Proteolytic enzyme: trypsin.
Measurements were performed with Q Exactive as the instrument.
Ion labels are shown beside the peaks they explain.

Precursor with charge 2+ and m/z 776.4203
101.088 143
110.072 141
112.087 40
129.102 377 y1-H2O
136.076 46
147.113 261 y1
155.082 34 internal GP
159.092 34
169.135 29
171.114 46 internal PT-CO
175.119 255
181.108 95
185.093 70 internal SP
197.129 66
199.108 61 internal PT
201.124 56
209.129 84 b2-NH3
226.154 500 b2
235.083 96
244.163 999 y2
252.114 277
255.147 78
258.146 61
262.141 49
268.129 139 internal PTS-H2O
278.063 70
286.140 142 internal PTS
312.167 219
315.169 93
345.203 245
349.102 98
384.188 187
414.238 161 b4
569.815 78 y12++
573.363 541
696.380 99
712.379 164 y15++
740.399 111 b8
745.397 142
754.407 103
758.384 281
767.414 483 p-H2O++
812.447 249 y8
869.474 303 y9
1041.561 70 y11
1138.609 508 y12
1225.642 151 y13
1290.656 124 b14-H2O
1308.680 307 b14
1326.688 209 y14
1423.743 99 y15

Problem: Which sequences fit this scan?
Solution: KPTSPTAGPPATTTPK
ID confidence: 0.99

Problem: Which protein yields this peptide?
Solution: Microtubule-associated protein (MAP4, A0A8V1A3F3), residues 656 to 671.

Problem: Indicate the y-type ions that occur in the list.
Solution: y1, y2, y8, y9, y11, y12, y13, y14 and y15.

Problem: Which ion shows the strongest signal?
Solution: m/z 244.163 is labelled y2, which refers to the last 2 residues (PK), charge 1+.